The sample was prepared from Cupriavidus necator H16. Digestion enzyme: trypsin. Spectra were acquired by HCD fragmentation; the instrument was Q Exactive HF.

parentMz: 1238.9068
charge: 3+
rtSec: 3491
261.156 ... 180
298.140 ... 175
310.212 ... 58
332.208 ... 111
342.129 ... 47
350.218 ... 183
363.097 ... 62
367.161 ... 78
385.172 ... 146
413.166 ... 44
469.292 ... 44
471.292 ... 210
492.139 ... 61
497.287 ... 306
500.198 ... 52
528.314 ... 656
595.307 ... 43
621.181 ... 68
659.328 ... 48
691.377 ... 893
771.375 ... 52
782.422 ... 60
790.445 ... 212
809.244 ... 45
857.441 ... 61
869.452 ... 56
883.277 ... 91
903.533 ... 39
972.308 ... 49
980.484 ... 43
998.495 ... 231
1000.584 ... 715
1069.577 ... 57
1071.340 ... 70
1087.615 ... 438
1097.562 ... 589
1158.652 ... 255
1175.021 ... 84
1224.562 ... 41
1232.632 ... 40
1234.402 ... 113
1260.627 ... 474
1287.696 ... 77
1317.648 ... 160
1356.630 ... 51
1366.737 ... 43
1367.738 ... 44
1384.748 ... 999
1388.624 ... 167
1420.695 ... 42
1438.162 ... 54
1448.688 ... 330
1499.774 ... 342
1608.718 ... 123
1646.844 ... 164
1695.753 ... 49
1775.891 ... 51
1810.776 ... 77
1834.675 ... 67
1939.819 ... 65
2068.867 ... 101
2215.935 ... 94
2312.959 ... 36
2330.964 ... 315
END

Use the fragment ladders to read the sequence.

The precursor sits at m/z 1238.9068 with charge 3+, so the neutral mass is 3713.699 Da.

y-ion ladder, read starting at the C-terminus, from H2O plus a proton (19.018):
y2 261.156: +242.138 = a gap that could be E + L/I, or K + N
y4 471.292: +210.136 = a gap that could be L/I + P
y5 528.314: +57.022 = G
y6 691.377: +163.063 = Y
y7 790.445: +99.068 = V
y8 903.533: +113.088 = L/I
y9 1000.584: +97.051 = P
y10 1087.615: +87.031 = S
y11 1158.652: +71.037 = A
y12 1287.696: +129.044 = E
y13 1384.748: +97.052 = P
y14 1499.774: +115.026 = D
y15 1646.844: +147.070 = F
y16 1775.891: +129.047 = E
Difference between MH+ and the last y ion: 1938.81 = a gap of unknown composition

b series, reading in from the N-terminus, initial value a proton (1.007):
b? 350.218: +349.211 = a gap of unknown composition
b? 497.287: +147.069 = F
b? 782.422: +285.135 = a gap that could be E + R, or V + W
b? 869.452: +87.030 = S
b? 998.495: +129.043 = E
b? 1097.562: +99.067 = V
b? 1260.627: +163.065 = Y
b? 1317.648: +57.021 = G
b? 1448.688: +131.040 = M
b? 1608.718: +160.030 = C(+57.02)
b? 1695.753: +87.035 = S
b? 1810.776: +115.023 = D
b? 1939.819: +129.043 = E
b? 2068.867: +129.048 = E
b? 2215.935: +147.068 = F
b? 2330.964: +115.029 = D

Combined: [gap 349.211]F[gap 285.135]SEVYGMC(cam)SDEEFDPEASPLVYG[gap 210.136][gap 242.138]. These steps give only the mass of each gap. Each L may be isoleucine.

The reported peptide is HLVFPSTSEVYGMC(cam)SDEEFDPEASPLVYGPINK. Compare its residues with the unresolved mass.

HLV weighs 349.211, for the gap of 349.211.
PST weighs 285.132, for the gap of 285.135.
PI weighs 210.137, for the gap of 210.136.
NK weighs 242.138, for the gap of 242.138.
The whole peptide comes to 3713.691 Da, against 3713.699 measured.

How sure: firm, 99%
Ions assigned:
* 1384.748 = y13
* 691.377 = y6
* 1000.584 = y9
* 528.314 = y5
* 1097.562 = b10
* 1260.627 = b11
* 1087.615 = y10
* 1499.774 = y14
* 1448.688 = b13
* 2330.964 = b20
* 497.287 = b4
* 1158.652 = y11
* 998.495 = b9
* 790.445 = y7
* 471.292 = y4
* 350.218 = b3
* 261.156 = y2
* 298.140 = PEA internal
* 1646.844 = y15
* 1317.648 = b12
* 385.172 = PEAS internal
* 1608.718 = b14
* 332.208 = b3-H2O
* 2068.867 = b18
* 2215.935 = b19
* 1287.696 = y12
* 1810.776 = b16
* 1939.819 = b17
* 363.097 = C(cam)SD internal
* 492.139 = C(cam)SDE internal
* 782.422 = b7
* 310.212 = PLV internal
* 869.452 = b8
* 1775.891 = y16
* 1695.753 = b15
* 659.328 = b12 2+
* 342.129 = DPE internal
* 1367.738 = y13-H2O isotope
* 413.166 = DPEA internal
* 469.292 = a4
* 980.484 = b9-H2O
* 595.307 = PEASPL internal
* 1366.737 = y13-H2O
* 1420.695 = a13
* 1232.632 = a11
* 903.533 = y8
* 2312.959 = b20-H2O